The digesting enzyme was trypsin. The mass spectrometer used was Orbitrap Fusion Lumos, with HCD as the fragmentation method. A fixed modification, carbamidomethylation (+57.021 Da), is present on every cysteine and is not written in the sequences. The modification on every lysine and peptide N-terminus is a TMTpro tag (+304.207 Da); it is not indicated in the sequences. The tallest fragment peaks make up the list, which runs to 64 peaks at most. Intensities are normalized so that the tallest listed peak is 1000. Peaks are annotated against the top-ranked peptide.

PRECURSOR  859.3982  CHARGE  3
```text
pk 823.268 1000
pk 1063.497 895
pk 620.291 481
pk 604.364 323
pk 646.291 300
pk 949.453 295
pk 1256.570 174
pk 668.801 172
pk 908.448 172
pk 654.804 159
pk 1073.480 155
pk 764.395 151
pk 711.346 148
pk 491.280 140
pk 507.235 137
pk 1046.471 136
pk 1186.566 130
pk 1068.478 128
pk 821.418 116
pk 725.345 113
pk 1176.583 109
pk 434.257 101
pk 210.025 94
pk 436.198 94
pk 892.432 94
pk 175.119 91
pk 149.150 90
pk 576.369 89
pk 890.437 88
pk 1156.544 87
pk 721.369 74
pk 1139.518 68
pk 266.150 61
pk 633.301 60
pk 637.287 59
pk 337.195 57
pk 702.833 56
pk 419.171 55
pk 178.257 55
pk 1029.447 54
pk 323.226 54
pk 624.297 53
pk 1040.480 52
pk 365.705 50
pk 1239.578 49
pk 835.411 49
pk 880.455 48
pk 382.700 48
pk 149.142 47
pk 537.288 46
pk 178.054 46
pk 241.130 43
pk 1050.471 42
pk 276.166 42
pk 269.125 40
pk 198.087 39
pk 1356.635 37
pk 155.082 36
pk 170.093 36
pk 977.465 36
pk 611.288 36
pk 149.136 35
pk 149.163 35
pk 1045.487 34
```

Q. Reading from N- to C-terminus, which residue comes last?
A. It is arginine (R).

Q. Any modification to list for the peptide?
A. Yes, it carries oxidation on M9.

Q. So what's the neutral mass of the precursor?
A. From (m/z − 1.00728) × 3 we get 2575.173 Da.

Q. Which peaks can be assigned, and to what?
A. y1 at 175.119; y2 at 276.166; y3 at 436.198; y4 at 507.235; y6 at 721.369; y7 at 835.411; y8 at 892.432; y9 at 949.453; y10 at 1063.497; y11 at 1176.583; b1 at 434.257; b2 at 491.280; b3 at 604.364; b4 at 764.395; b5 at 821.418; b6 at 908.448; b7 at 1068.478; b8 at 1139.518; y3-NH3 at 419.171; y10-H2O at 1045.487; y10-NH3 at 1046.471; b6-H2O at 890.437; b7-H2O at 1050.471; a3 at 576.369; a6 at 880.455; a7 at 1040.480

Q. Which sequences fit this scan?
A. {"EGICGSCAM[Oxidation]NINGGNTLACTR": 0.99}

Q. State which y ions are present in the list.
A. y1, y2, y3, y4, y6, y7, y8, y9, y10 and y11.